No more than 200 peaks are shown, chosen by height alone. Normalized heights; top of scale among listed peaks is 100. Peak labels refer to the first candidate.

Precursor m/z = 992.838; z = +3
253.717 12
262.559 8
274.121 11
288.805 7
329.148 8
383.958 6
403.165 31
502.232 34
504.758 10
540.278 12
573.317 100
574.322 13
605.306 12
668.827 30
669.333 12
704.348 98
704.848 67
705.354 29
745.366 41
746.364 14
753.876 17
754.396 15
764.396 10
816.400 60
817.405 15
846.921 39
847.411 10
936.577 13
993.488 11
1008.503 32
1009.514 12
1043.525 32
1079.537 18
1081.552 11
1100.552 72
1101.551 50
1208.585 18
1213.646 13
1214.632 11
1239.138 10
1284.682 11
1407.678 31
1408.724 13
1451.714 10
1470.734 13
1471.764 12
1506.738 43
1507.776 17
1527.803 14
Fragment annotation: none
Call: unknown
Precursor neutral mass: 2975.492 Da

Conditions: Source species: Nematostella vectensis. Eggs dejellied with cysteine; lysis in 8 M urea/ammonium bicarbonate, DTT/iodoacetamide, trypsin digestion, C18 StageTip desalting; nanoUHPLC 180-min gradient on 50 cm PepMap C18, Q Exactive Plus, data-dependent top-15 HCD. The protease used was trypsin. The fragmentation method was HCD.